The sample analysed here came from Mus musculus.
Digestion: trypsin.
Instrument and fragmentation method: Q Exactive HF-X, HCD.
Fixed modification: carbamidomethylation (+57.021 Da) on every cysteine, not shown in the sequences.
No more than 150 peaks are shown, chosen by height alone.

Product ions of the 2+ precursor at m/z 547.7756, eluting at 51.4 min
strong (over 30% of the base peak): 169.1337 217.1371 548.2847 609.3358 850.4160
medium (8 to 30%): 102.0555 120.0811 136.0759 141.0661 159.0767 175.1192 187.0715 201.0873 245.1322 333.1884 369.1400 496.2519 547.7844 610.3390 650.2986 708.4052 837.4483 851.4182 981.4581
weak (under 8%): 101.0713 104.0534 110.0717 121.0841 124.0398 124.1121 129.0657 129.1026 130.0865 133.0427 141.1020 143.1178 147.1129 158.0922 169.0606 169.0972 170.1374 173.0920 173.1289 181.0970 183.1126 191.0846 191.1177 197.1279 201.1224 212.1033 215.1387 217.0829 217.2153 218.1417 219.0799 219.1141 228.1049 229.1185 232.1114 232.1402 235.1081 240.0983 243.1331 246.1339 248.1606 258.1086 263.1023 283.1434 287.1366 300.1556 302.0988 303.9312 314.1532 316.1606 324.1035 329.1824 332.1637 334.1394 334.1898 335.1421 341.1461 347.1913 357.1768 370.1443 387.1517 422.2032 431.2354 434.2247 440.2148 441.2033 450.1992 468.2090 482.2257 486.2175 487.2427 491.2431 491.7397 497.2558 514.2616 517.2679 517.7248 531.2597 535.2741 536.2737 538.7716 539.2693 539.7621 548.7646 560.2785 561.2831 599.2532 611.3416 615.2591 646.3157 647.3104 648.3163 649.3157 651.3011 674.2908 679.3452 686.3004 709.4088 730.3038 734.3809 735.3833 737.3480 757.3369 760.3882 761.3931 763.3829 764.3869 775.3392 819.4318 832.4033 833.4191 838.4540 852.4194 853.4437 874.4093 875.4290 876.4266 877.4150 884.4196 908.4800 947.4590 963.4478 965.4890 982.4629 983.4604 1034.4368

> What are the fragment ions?
175.1192 y1 +R; 232.1402 y2 +G; 333.1884 y3 +T; 496.2519 y4 +Y; 609.3358 y5 +L; 708.4052 y6 +V; 837.4483 y7 +E; 908.4800 y8 +A; 187.0715 b2 +EG; 258.1086 b3 +A; 387.1517 b4 +E; 486.2175 b5 +V; 158.0922 y1-NH3; 316.1606 y3-NH3; 819.4318 y7-H2O; 169.0606 b2-H2O; 240.0983 b3-H2O; 369.1400 b4-H2O; 468.2090 b5-H2O; 102.0555 a1; 159.0767 a2; 538.7716 parent-H2O 2+; 539.2693 parent-NH3 2+; 300.1556 internal-AEV; 357.1768 internal-GAEV; 136.0759 Y immonium; 334.1898 y3 M+1; 370.1443 b4-H2O M+1; 497.2558 y4 M+1; 610.3390 y5 M+1; 611.3416 y5 M+2; 709.4088 y6 M+1; 838.4540 y7 M+1

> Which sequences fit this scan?
EGAEVLYTGR
Confidence in the match: almost certain

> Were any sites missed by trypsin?
None were missed.

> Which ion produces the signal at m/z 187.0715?
Assignment for m/z 187.0715: b2, i.e. the first 2 residues (EG), charge 1+.